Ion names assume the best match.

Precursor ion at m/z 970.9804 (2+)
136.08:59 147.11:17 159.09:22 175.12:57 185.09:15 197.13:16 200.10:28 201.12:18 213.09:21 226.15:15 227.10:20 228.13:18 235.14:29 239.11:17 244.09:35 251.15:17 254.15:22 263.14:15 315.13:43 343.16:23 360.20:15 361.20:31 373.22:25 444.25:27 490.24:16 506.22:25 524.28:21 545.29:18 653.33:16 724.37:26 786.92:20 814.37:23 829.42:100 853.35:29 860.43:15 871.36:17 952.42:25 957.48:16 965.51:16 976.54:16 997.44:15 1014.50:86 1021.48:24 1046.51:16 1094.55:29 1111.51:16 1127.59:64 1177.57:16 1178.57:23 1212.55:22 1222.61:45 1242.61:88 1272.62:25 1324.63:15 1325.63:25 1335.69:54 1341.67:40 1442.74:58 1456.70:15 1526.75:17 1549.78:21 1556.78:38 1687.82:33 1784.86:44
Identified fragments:
829.42	y6
1242.61	y10
1014.50	y8
1127.59	y9
1442.74	y12
175.12	y1
1784.86	y15
1341.67	y11
1556.78	y13
1687.82	y14
361.20	y2
1094.55	b10-H2O
814.37	b7
159.09	imm W
254.15	b2
490.24	y3
957.48	y7
226.15	a2
1324.63	y11-NH3
Possible identities:
* (cam)-VPMNTVDLGQPIEEWR: leaning, 80%
Observed mass: 1939.946 Da

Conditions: The material is from Mus musculus. Sample conditions: genotype: wild type. The peptides come from proteins digested with trypsin. Acquisition: HCD on Q Exactive Plus.